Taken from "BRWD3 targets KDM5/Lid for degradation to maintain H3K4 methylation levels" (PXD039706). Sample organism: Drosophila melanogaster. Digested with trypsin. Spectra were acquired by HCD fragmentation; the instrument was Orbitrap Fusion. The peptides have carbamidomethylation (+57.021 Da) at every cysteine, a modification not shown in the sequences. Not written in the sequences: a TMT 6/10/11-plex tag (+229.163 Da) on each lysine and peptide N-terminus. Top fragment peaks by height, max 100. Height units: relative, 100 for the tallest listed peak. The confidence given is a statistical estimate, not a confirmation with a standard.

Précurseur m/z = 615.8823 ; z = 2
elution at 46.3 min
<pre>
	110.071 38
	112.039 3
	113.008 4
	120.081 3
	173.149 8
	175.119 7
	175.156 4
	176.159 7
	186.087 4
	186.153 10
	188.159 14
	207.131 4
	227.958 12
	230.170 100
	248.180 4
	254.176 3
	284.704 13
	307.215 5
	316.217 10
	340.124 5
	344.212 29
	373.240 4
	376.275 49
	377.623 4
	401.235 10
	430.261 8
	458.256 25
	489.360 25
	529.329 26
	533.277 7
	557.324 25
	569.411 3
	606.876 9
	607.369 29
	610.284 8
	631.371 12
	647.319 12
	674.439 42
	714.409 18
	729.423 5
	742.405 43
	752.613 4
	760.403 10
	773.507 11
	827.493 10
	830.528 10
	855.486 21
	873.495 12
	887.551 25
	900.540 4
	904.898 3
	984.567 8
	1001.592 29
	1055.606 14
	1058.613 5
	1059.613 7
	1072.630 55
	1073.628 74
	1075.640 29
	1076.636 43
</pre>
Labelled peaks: 376.275 = y1; 489.360 = y2; 674.439 = y4; 773.507 = y5; 830.528 = y6; 887.551 = y7; 344.212 = b1; 401.235 = b2; 458.256 = b3; 557.324 = b4; 742.405 = b6; 855.486 = b7; 316.217 = a1; 373.240 = a2; 430.261 = a3; 529.329 = a4; 714.409 = a6; 827.493 = a7; 606.876 = parent-H2O++; 607.369 = parent-NH3++; 230.170 = intact tag
ID: NGGVGQLK
Certainty: almost certain, 99%
Next best: nothing close
Monoisotopic mass: 1229.7498 Da
Matched intensity: 52%
Cleavages seen: 6 of 7
Taxon: Drosophila melanogaster
Measured neutral mass: 1229.750 Da
Stretches of unproven order: G5-Q6